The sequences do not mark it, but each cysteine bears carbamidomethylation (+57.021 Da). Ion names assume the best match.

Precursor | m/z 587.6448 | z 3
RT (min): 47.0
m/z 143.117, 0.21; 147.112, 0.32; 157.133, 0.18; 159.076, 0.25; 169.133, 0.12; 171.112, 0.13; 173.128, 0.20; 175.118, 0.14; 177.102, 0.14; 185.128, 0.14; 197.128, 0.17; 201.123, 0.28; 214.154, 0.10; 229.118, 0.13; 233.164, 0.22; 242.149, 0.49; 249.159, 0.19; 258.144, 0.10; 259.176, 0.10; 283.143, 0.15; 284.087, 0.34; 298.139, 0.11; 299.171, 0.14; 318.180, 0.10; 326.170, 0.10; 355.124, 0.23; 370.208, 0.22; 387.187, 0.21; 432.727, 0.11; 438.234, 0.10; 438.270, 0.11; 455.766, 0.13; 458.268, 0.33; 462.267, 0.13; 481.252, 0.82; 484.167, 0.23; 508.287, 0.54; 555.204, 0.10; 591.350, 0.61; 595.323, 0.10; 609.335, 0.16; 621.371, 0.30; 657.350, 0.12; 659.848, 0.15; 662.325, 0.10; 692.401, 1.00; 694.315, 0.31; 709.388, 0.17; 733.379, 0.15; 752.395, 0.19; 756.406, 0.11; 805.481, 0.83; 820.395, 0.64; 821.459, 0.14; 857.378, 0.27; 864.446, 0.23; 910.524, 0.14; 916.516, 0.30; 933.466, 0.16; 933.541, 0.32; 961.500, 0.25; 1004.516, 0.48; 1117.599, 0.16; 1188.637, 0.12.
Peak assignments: 147.11: y1, 159.08: b2, 258.14: b3, 438.23: y4, 662.33: y6, 752.40: y15++, 820.40: y8, 1004.52: y10, 1117.60: y11, 1188.64: y12
Rank 1: TGVDSLAIAIGTSHGAYK
Posterior probability: 99%
Formula: C77H125N21O26
Matched intensity: 16%
Cleavages seen: 9 of 17
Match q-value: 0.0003
Neutral mass: 1759.913 Da
Stretches of unproven order: T1-G2, D4-L6, A9-I10, G11-T12, S13-H14, G15-Y17

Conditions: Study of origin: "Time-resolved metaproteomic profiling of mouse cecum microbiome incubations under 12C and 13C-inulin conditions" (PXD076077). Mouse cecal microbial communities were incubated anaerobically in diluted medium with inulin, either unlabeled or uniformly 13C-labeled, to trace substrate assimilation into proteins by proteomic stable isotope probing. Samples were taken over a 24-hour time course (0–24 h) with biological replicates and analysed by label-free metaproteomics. Digested with trypsin. MS instrument: Orbitrap Fusion | fragmentation: HCD.